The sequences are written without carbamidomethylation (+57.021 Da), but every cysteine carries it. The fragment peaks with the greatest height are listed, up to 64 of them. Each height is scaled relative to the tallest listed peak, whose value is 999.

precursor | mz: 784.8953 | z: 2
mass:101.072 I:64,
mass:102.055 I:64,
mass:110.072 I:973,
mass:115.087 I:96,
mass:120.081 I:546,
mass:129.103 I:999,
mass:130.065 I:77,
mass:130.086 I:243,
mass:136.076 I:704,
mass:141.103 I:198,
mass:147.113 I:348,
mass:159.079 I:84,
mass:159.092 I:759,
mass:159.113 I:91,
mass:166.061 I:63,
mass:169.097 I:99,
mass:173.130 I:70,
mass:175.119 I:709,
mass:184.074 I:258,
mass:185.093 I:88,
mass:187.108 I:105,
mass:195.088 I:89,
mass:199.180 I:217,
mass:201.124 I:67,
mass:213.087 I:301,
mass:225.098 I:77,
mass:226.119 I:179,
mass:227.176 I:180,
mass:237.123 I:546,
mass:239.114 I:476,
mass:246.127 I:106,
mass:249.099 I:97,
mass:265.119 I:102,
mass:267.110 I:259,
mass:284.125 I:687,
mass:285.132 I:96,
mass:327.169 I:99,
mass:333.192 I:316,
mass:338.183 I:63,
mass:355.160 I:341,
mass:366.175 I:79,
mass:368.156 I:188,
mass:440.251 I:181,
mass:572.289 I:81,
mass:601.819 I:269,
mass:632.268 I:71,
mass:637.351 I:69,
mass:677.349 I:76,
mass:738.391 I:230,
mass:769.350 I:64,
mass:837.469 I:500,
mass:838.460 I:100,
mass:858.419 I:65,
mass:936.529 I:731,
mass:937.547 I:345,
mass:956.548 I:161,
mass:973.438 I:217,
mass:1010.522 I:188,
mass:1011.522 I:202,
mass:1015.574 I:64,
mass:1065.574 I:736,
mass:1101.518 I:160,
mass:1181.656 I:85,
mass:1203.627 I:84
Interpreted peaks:
* 147.113 = y1 +K
* 333.192 = y2 +W
* 858.419 = y6
* 973.438 = y7 +D
* 1101.518 = y8 +K
* 169.097 = b2 +AP
* 284.125 = b3 +D
* 355.160 = b4 +A
* 129.103 = y1-18
* 130.086 = y1-17
* 141.103 = a2
* 327.169 = a4
* 120.081 = imm. F
* 136.076 = imm. Y
* 159.092 = imm. W
Assignment: APDAIKDTFNYWK [0.95]
Elemental formula: C74H105N17O21
Intensity explained: 36%
Observed mass: 1567.776 Da
Order taken from the database: A1-P2, T8-Y11
Likely interfering peptide: TYTHEVVTLWYR (2+), giving y1 175.119, b2 265.119, y2 338.183, b5 632.268, y5 738.391, y7 936.529, y8 1065.574

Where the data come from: The analysed material came from Neurospora crassa. Sample details: strain: FGSC 2489; genotype: wild type; medium: Vogel's salts, pre-grown on 2% sucrose; treatment: D-xylose; dose: 2 mM; time: 2 minute. The proteins were cleaved with trypsin. Instrument used: Q Exactive.